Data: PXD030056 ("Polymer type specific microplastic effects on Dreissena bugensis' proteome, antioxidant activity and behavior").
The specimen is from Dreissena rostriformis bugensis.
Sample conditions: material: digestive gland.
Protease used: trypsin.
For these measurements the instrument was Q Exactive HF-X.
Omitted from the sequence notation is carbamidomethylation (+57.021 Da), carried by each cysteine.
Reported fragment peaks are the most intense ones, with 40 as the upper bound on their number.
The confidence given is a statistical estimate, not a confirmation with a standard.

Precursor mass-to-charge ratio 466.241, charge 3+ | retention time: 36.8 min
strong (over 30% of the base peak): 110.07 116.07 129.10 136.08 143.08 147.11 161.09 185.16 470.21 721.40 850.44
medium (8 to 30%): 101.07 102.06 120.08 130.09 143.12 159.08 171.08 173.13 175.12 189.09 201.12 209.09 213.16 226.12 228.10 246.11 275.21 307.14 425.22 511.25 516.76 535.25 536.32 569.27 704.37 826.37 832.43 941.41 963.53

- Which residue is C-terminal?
  K, lysine.

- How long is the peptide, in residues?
  The peptide is 13 residues long.

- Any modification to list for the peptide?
  None to report.

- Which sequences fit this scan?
  STTGSLEGQNFKK
Confidence: very strong

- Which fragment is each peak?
  - y1-H2O, 129.10
- y6, 721.40
- y1, 147.11
- a2, 161.09
- y7, 850.44
- y1-NH3, 130.09
- Imm-F, 120.08
- b2, 189.09
- Imm-E, 102.06
- int TGS, 246.11
- y4, 536.32
- y2, 275.21
- Imm-Q, 101.07
- b2-H2O, 171.08
- int TGS-H2O, 228.10
- y8, 963.53
- y6-NH3, 704.37
- y7-H2O, 832.43

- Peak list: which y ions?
  y1, y2, y4, y6, y7 and y8.

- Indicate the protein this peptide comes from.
  Peptidase C1A papain C-terminal domain-containing protein (DPMN_033259, A0A9D4M5E5, Dreissena polymorpha), residues 14 to 26 (not unique: other genes encoding it, 1).

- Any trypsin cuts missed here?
  The count is 1, after K12.

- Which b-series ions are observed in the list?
  b2.